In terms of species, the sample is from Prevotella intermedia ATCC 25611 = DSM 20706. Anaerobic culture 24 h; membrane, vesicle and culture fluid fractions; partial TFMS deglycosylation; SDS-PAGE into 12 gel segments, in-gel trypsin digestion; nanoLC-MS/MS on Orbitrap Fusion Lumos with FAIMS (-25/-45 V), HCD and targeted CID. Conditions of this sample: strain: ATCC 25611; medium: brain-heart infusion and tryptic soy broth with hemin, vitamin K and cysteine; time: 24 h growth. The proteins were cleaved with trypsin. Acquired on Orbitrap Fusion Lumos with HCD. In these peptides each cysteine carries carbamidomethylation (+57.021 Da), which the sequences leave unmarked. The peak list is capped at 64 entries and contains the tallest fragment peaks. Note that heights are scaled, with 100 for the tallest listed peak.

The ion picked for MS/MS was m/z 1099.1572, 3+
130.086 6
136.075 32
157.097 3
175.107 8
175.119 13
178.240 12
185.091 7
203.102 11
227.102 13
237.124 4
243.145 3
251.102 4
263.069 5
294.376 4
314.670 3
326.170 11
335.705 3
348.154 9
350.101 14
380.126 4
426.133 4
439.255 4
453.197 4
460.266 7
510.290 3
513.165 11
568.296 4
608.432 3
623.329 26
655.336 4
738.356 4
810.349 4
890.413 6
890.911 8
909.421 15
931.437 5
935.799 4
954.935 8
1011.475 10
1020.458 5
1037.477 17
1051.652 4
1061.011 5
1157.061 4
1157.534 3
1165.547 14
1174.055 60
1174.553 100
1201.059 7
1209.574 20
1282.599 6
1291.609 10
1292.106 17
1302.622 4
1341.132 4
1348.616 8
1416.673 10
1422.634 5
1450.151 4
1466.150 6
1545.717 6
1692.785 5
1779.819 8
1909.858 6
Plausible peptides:
  TTYSM[Oxidation]DYAPEVLESFENKHQGNDYWVR (very strong)
Chemical formula: C146H207N37O49S | Precursor mass error: -2.0 ppm | Explained intensity: 81% | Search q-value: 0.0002 | Organism: Prevotella intermedia
Annotation: 136.075 [Imm-Y]; 175.107 [a2]; 175.119 [y1]; 185.091 [b2-H2O]; 203.102 [b2]; 227.102 [int(PE)]; 243.145 [int(NK)]; 251.102 [int(YS)]; 263.069 [int(M[Oxidation]D)]; 326.170 [int(PEV)]; 348.154 [b3-H2O]; 350.101 [int(SM[Oxidation]D)]; 426.133 [int(M[Oxidation]DY)]; 439.255 [int(PEVL)]; 453.197 [b4]; 460.266 [y3]; 513.165 [int(YSM[Oxidation]D)]; 568.296 [int(PEVLE)]; 623.329 [y4]; 738.356 [y5]; 890.413 [y14^2+]; 890.911 [y14^2+ 13C]; 909.421 [y7]; 954.935 [y15^2+]; 1011.475 [y16^2+]; 1020.458 [y8-NH3]; 1037.477 [y8]; 1061.011 [y17^2+]; 1165.547 [y19-NH3^2+]; 1174.055 [y19^2+]; 1174.553 [y19^2+ 13C]; 1201.059 [y20-NH3^2+]; 1209.574 [y20^2+]; 1282.599 [y21-NH3^2+]; 1302.622 [y10]; 1348.616 [y22^2+]; 1416.673 [y11]; 1545.717 [y12]; 1692.785 [y13]; 1779.819 [y14]